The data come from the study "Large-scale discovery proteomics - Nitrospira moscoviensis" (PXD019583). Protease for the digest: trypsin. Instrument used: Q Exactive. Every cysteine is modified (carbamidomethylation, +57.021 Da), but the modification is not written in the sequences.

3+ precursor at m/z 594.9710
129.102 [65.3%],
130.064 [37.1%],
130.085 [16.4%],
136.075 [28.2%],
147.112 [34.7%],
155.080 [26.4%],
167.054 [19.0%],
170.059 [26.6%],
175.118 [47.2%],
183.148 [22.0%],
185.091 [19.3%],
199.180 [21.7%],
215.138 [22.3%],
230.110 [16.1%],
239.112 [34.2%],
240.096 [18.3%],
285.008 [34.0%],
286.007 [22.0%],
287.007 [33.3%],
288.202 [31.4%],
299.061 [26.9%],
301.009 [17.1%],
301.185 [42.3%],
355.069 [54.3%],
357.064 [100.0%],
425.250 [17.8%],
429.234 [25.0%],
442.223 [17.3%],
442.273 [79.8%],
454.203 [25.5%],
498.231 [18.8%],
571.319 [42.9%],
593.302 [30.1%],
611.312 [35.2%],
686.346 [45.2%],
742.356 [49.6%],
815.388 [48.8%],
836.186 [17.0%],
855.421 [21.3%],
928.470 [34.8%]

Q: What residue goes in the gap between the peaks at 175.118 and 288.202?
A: Taking the difference yields 113.084, in agreement with leucine or isoleucine (L/I), residue mass 113.084.

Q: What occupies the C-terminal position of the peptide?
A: Arginine [R].

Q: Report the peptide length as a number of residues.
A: 16 residues in total.

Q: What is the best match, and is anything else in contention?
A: HTTASIMIIEDEPGIR
Assignment confidence: very strong, 99%

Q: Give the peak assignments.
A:
| m/z | ion |
|---|---|
| 175.118 | y_1 |
| 239.112 | b_2 |
| 288.202 | y_2 |
| 425.250 | y_4-NH3 |
| 442.273 | y_4 |
| 498.231 | b_5 |
| 571.319 | y_5 |
| 593.302 | b_6-H2O |
| 611.312 | b_6 |
| 686.346 | y_6 |
| 742.356 | b_7 |
| 815.388 | y_7 |
| 928.470 | y_8 |

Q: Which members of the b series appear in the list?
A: b2, b5, b6 and b7.

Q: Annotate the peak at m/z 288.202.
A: What appears at m/z 288.202 is y_2, namely the last 2 residues (IR), charge 1+.

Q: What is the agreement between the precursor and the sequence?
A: -3.9 ppm, based on a calculated m/z of 594.9733.

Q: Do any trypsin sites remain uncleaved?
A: None present.